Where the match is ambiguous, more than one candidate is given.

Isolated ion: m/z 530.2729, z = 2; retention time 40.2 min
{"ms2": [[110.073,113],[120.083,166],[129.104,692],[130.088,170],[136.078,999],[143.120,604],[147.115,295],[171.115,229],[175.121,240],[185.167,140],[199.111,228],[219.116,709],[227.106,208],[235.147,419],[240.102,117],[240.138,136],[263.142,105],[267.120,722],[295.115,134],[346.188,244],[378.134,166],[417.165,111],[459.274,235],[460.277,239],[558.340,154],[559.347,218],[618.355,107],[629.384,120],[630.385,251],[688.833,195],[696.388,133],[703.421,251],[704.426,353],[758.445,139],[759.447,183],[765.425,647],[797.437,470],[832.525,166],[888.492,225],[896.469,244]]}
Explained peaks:
immonium Y: 136.08
a2: 267.12
y1-H2O: 129.10
y6: 765.43
y1: 147.12
y7: 896.47
y1-NH3: 130.09
internal-FDD: 378.13
immonium F: 120.08
b2: 295.12
y5: 618.36
Likeliest peptide: YMFDDLKK
Match confidence: confident, 99%
Also possible: -
Mods: none | Theoretical neutral mass: 1058.5107 Da | Error: +19.4 ppm | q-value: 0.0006 | From protein: Ribonuclease Z (rnz, A0A1D2LRT5) | Location: 274-281 | Species: Brochothrix thermosphacta | Measured neutral mass: 1058.531 Da | Residues the ladder does not order: D4-K7
Probably mixed in: GIEQAVIGNR [z=2] - b2 171.12, y1 175.12, y3 346.19, y4 459.27, y5 558.34, y6 629.38

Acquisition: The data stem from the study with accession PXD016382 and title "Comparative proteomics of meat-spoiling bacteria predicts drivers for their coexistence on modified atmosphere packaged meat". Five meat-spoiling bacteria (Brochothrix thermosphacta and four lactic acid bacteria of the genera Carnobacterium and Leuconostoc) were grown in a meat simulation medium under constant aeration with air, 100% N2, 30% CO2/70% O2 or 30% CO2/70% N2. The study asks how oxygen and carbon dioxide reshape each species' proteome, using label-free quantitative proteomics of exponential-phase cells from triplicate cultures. enzyme=trypsin. MS2 spectra: HCD, acquired on Q Exactive HF-X.